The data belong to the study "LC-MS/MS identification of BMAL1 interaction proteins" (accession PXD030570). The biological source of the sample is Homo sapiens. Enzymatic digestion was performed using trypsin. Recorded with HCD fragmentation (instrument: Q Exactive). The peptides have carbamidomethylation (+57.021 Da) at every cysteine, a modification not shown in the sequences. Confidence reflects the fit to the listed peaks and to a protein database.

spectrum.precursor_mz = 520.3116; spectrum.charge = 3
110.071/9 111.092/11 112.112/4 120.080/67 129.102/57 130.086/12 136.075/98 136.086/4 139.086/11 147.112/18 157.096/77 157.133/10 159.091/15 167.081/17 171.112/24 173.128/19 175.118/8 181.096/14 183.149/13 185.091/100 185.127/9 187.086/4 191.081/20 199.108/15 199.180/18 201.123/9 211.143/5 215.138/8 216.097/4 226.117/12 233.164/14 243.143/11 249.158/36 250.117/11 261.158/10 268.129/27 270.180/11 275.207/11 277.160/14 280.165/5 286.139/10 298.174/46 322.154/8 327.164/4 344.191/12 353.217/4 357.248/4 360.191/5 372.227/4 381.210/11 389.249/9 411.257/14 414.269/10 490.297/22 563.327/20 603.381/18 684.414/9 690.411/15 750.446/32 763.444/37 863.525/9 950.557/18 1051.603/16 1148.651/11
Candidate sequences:
* (ac)-AAILPTSIFLTNKK 0.85
Mods: acetylation on the N-terminus
Monoisotopic mass: 1557.9130 Da
Mass error: -0.0 ppm
Explained intensity: 66%
Bond coverage: 12 of 13
Protein: Protein arginine N-methyltransferase 5 (PRMT5, O14744)
Residues: 228-241
Protein's organism: Homo sapiens
Neutral mass: 1557.913 Da
Stretches of unproven order: A1-A2
Ion assignments: y1 = 147.11, y2 = 275.21, y3 = 389.25, y4 = 490.30, y5 = 603.38, y6 = 750.45, y7 = 863.53, y8 = 950.56, y9 = 1051.60, y10 = 1148.65, b2 = 185.09, b3 = 298.17, b4 = 411.26, y1-H2O = 129.10, y1-NH3 = 130.09, y3-NH3 = 372.23, b2-H2O = 167.08, b3-H2O = 280.17, a2 = 157.10, a3 = 270.18, internal AI-CO = 157.13, internal PT-CO = 171.11, internal SI-CO = 173.13, internal PT-H2O = 181.10, internal LP-CO = 183.15, internal AI = 185.13, internal PT = 199.11, internal SI = 201.12, internal LP = 211.14, internal LT = 215.14, internal TN = 216.10, internal IF-CO = 233.16, internal NK = 243.14, internal IF = 261.16, internal PTS-H2O = 268.13, internal PTS = 286.14, internal TNK = 344.19, immonium F = 120.08